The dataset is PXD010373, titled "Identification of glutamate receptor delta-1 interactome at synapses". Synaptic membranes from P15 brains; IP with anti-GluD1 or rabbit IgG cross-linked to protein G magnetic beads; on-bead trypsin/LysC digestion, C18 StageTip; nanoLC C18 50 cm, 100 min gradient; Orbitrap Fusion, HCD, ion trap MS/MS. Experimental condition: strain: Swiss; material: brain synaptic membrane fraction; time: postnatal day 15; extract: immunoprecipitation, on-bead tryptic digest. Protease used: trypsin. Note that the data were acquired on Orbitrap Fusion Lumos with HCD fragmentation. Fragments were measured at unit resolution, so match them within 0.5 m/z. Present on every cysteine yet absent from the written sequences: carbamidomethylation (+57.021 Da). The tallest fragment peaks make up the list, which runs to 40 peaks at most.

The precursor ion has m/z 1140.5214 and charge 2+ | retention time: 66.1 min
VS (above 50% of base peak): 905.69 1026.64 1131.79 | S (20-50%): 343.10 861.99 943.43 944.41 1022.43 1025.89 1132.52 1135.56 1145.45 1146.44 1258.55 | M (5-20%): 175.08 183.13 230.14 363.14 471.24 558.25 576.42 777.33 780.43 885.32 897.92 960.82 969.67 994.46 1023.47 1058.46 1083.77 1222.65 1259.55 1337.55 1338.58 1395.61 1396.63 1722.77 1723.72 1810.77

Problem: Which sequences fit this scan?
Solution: NDLQSPTEHISDYGFGGVMGR (99%)

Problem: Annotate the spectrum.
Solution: y1 175.08, y3 363.14, y6 576.42, y8 780.43, y9 943.43, y10 1058.46, y11 1145.45, y12 1258.55, y13 1395.61, y16 1722.77, y16(2+) 861.99, y17(2+) 905.69, y18(2+) 969.67, y19(2+) 1025.89, y20(2+) 1083.77, b2 230.14, b3 343.10, b4 471.24, b5 558.25, b8 885.32, b9 1022.43, b10 1135.56, b11 1222.65, b12 1337.55, a9 994.46, precursor-18(2+) 1131.79, y9 13C 944.41, b9 13C 1023.47, y11 13C 1146.44, y12 13C 1259.55, b12 13C 1338.58, y13 13C 1396.63, y16 13C 1723.72

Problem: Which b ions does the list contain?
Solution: b2, b3, b4, b5, b8, b9, b10, b11 and b12.

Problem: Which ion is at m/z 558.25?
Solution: The signal at m/z 558.25 is annotated b5: the first 5 residues (NDLQS), charge 1+.